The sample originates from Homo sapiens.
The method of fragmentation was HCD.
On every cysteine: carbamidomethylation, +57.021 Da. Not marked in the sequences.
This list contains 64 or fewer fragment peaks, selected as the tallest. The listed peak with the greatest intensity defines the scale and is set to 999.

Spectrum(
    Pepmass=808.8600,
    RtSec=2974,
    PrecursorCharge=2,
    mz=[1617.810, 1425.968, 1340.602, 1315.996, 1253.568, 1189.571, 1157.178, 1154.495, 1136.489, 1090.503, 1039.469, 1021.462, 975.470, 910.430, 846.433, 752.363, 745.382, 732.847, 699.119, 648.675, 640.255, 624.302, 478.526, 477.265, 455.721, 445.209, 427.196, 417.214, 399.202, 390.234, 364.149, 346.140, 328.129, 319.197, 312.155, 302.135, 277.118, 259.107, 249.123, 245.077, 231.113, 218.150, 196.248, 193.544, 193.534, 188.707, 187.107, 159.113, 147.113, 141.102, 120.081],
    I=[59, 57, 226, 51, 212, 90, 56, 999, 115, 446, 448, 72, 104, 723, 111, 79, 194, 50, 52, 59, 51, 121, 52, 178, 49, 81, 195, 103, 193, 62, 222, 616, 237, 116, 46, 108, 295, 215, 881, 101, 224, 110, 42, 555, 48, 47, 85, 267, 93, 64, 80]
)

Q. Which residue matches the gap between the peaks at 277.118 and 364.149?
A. The gap equals 87.031 and corresponds to serine (S), which has a residue mass of 87.032.

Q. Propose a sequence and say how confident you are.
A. EFSVDETGQM(+15.99)SATAK
Estimated confidence: 99%
Other candidates: none in contention

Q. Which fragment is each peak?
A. {"120.081": "immonium F", "147.113": "y1", "159.113": "SV-CO internal", "187.107": "SV internal", "218.150": "y2", "245.077": "DE internal", "249.123": "a2", "259.107": "b2-H2O", "277.118": "b2", "302.135": "SVD internal", "319.197": "y3", "346.140": "b3-H2O", "364.149": "b3", "390.234": "y4", "445.209": "b4-H2O", "455.721": "y9 2+", "477.265": "y5", "624.302": "y6", "745.382": "y8-CH4SO", "752.363": "y7", "846.433": "y9-CH4SO", "910.430": "y9", "975.470": "y10-CH4SO", "1021.462": "y10-H2O", "1039.469": "y10", "1090.503": "y11-CH4SO", "1136.489": "y11-H2O", "1154.495": "y11", "1189.571": "y12-CH4SO", "1253.568": "y12", "1340.602": "y13"}

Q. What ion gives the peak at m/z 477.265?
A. Peak at m/z 477.265, assigned y5: the last 5 residues (SATAK), charge 1+.